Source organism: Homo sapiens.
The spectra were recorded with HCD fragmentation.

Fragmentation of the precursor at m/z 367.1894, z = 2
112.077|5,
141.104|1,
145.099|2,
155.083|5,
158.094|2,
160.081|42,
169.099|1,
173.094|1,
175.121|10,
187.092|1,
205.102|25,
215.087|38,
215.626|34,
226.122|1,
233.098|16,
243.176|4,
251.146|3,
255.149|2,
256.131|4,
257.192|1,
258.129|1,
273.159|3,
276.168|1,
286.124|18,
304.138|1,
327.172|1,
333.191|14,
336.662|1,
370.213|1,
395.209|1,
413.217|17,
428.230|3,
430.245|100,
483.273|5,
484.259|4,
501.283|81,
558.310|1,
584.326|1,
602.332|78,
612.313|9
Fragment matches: y1 +R = 175.121 | y2 +T = 276.168 | y3 +G = 333.191 | y4 +P = 430.245 | y4²⁺ = 215.626 | y5 +A = 501.283 | y5²⁺ = 251.146 | y6 +T = 602.332 | b2 +MT = 233.098 | b3 +A = 304.138 | y1-NH3 = 158.094 | y4-NH3 = 413.217 | y5-H2O = 483.273 | y5-NH3 = 484.259 | y6-H2O = 584.326 | b2-H2O = 215.087 | b3-H2O = 286.124 | a2 = 205.102 | internal AP-CO = 141.104 | internal TA-CO = 145.099 | internal PG = 155.083 | internal AP = 169.099 | internal TA = 173.094 | internal APG = 226.122 | internal PGT = 256.131 | internal TAPG = 327.172
Shortlist:
- MTAPGTR - 0.99
Error: +7.3 ppm
Matched intensity: 86%
Backbone bonds with an ion: 6 of 6
Source protein: Calponin-2 (CNN2, Q99439)
Protein positions: 221-227
Taxon: Homo sapiens